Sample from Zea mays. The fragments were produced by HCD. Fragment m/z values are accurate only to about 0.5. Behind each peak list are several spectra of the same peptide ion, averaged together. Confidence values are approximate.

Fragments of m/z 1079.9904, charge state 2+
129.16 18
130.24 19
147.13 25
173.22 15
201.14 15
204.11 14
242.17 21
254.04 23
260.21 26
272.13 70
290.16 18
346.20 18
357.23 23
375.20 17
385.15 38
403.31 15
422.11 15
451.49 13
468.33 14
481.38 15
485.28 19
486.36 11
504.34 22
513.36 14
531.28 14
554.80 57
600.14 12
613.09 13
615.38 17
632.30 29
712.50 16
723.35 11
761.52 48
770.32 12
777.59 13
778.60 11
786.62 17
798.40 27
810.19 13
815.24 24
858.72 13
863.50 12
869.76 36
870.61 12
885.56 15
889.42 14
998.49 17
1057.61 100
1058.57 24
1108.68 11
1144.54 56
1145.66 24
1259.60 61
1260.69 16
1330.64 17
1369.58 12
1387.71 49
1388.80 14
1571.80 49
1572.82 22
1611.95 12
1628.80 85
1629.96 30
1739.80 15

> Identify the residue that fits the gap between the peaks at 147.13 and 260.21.
The observed gap, 113.08, agrees with the residue mass of leucine or isoleucine (L/I), 113.08.

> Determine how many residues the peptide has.
Number of residues: 21.

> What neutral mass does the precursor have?
The value is 2157.966 Da, the product of (m/z − 1.00728) and 2.

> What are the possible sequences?
DSSLQGPSGADSPAQEQEDLK [99%]

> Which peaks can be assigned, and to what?
129.16 -> y1-H2O+; 130.24 -> y1-NH3+; 147.13 -> y1+; 242.17 -> y2-H2O+; 260.21 -> y2+; 272.13 -> b3-H2O+; 290.16 -> b3+; 357.23 -> y3-H2O+; 375.20 -> y3+ or a4+; 385.15 -> b4-H2O+; 403.31 -> b4+; 504.34 -> y4+; 513.36 -> b5-H2O+; 531.28 -> b5+; 615.38 -> y5-NH3+; 632.30 -> y5+; 761.52 -> y6+; 777.59 -> y15-H2O++; 786.62 -> y15++; 889.42 -> y7+; 998.49 -> b11-NH3+; 1057.61 -> y9+; 1058.57 -> y9+ 13C; 1144.54 -> y10+; 1145.66 -> y10+ 13C; 1259.60 -> y11+; 1260.69 -> y11+ 13C; 1330.64 -> y12+; 1369.58 -> y13-H2O+; 1387.71 -> y13+; 1388.80 -> y13+ 13C; 1571.80 -> y15+; 1572.82 -> y15+ 13C; 1628.80 -> y16+; 1629.96 -> y16+ 13C; 1739.80 -> y17-NH3+

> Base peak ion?
The peak at m/z 1057.61 is assigned to y9+, which represents the last 9 residues (PAQEQEDLK), charge 1+.

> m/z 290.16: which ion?
m/z 290.16 represents b3+, namely the first 3 residues (DSS), charge 1+.